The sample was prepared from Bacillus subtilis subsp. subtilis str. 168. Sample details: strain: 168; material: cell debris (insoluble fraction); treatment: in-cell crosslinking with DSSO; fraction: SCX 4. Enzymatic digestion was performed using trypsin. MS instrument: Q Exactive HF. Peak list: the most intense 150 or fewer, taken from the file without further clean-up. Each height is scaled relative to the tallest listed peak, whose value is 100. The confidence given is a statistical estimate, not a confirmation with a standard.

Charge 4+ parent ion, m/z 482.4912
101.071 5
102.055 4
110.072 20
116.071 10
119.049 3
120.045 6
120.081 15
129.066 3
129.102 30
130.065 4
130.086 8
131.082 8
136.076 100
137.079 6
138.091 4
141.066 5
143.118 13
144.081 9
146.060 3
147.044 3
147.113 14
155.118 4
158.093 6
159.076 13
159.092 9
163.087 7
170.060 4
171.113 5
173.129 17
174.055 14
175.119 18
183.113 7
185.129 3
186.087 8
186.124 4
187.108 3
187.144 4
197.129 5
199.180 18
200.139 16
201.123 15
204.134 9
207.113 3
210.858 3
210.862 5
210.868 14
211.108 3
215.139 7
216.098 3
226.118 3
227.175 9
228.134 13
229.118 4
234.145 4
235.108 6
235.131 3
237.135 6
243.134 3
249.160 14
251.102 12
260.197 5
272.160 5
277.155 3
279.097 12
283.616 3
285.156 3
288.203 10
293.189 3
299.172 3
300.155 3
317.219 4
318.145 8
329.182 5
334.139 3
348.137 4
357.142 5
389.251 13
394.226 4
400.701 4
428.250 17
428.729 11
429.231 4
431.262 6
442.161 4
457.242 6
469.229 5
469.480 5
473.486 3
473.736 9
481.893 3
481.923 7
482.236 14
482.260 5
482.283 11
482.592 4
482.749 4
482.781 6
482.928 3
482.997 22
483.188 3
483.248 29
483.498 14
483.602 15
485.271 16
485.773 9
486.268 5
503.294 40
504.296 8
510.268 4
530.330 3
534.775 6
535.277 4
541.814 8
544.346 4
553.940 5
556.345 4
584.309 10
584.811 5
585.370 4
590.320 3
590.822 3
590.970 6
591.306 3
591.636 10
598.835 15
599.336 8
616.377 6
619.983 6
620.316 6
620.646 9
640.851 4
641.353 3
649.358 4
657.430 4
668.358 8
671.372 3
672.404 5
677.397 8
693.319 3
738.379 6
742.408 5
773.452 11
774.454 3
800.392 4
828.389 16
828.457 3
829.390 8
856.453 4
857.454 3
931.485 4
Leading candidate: YDYSTTNLLNADKPPSK
Assignment confidence: 99%
Bond coverage: 13 of 16 | Neutral mass: 1925.936 Da | Order not fixed by the main ion series: Y1-D2, S4-T5
Peak identities: {"129.102": "y(1)-H2O", "130.086": "y(1)-NH3", "136.076": "Y immonium", "137.079": "Y immonium iso1", "147.113": "y(1)", "234.145": "y(2)", "251.102": "a(2)", "279.097": "b(2)", "299.172": "LNA internal", "329.182": "TNL internal", "428.250": "y(4)", "428.729": "y(8)²⁺", "429.231": "y(8)²⁺ iso1", "442.161": "b(3)", "485.271": "y(9)²⁺", "485.773": "y(9)²⁺ iso1", "541.814": "y(10)²⁺", "556.345": "y(5)", "590.320": "y(11)-NH3²⁺", "590.822": "y(11)-NH3²⁺ iso1", "598.835": "y(11)²⁺", "599.336": "y(11)²⁺ iso1", "640.851": "y(12)-NH3²⁺", "641.353": "y(12)-NH3²⁺ iso1", "649.358": "y(12)²⁺", "671.372": "y(6)", "742.408": "y(7)", "856.453": "y(8)", "857.454": "y(8) iso1"}